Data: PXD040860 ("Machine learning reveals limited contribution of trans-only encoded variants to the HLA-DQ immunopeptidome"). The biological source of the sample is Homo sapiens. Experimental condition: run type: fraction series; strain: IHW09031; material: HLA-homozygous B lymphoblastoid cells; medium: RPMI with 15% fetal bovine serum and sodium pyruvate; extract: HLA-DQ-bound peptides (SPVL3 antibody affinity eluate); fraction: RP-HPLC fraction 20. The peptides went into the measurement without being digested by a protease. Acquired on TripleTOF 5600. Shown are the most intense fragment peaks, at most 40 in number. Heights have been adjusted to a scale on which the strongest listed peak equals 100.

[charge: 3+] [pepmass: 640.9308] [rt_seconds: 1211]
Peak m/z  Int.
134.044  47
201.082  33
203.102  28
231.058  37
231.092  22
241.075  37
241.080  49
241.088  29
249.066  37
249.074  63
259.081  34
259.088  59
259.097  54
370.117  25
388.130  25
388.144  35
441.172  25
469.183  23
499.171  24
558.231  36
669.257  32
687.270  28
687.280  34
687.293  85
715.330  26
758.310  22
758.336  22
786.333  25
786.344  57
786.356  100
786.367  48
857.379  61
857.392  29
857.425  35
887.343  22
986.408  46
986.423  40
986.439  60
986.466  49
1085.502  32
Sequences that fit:
1. VAEEEEVAEVEEEEADD (confidence 99%)
Mods: none
Chemical formula: C77H117N17O40
Mass error: +3.2 ppm
Share of listed intensity explained: 31%
Bond coverage: 8 of 16
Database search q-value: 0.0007
Species: Homo sapiens
Neutral mass: 1919.771 Da
Residues the ladder does not order: V1-E5, E11-A15
Peak assignments:
786.356	b7
249.074	y2
986.439	b9
134.044	y1
231.058	y2-18
558.231	b5
687.280	b6
1085.502	b10
669.257	b6-18
857.392	b8
388.130	internal EEE